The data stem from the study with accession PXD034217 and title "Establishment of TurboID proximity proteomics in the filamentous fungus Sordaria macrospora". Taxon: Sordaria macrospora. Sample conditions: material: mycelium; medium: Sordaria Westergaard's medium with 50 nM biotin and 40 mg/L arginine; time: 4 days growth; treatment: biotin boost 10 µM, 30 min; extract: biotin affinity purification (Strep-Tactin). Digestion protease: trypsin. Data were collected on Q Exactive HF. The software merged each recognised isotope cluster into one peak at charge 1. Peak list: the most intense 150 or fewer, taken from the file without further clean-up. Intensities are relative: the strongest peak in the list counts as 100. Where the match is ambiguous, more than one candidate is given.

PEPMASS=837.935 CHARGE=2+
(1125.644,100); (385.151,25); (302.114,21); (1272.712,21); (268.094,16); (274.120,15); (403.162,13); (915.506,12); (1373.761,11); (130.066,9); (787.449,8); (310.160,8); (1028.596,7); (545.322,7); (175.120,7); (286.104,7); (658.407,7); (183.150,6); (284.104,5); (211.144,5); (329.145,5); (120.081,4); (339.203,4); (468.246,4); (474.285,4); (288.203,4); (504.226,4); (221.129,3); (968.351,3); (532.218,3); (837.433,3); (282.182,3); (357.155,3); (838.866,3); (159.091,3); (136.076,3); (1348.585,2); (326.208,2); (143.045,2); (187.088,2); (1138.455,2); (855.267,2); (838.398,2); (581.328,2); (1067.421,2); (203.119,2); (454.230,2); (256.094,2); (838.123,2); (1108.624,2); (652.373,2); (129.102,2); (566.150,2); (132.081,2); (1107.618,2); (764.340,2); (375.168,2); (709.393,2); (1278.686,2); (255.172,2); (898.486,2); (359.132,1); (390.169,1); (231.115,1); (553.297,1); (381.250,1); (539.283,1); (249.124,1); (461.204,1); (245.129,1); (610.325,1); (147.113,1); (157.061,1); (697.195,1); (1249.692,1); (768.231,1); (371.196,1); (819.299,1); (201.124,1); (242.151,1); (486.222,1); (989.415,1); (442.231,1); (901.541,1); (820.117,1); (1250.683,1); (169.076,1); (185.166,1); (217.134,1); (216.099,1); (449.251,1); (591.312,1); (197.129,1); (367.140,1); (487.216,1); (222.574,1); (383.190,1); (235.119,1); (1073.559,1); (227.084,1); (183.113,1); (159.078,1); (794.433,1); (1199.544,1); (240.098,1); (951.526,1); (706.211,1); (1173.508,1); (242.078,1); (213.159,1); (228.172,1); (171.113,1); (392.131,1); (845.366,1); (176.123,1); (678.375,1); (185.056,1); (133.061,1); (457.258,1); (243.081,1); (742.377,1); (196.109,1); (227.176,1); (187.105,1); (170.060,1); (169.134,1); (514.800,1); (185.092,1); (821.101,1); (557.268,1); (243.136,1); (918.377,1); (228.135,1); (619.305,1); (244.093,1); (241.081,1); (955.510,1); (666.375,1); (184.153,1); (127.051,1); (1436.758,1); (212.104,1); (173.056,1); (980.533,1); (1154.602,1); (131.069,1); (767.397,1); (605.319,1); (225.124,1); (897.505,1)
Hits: {"DWTFPLQEIAWLR": "secure"}
Mods: none | Molecular formula: C81H115N19O20 | Monoisotopic mass: 1673.8566 Da | Cleavages seen: 11 of 12 | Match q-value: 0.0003 | Protein match: Amidohydrolase-related domain-containing protein (SMACR_03114, A0A8S9A0P8) | Organism: Sordaria macrospora
Ions assigned: 120.081: imm F; 159.091: imm W; 175.120: y1; 176.123: y1 13C; 183.150: internal-PL-CO; 184.153: internal-PL-CO 13C; 211.144: internal-PL; 217.134: internal-FP-CO; 221.129: internal-TF-CO; 225.124: internal-EI-H2O; 231.115: internal-TF-H2O; 242.151: internal-LQ; 243.136: internal-EI; 245.129: internal-FP; 249.124: internal-TF; 274.120: a2; 284.104: b2-H2O; 288.203: y2; 302.114: b2; 339.203: internal-PLQ; 371.196: internal-LQE; 375.168: a3; 385.151: b3-H2O; 403.162: b3; 442.231: internal-QEIA; 449.251: y7-H2O²⁺; 457.258: y3-NH3; 468.246: internal-PLQE; 474.285: y3; 514.800: y8²⁺; 532.218: b4-H2O; 545.322: y4; 581.328: internal-PLQEI; 658.407: y5; 678.375: y11-H2O²⁺; 787.449: y6; 897.505: y7-H2O; 898.486: y7-NH3; 915.506: y7; 1028.596: y8; 1108.624: y9-NH3; 1125.644: y9; 1272.712: y10; 1373.761: y11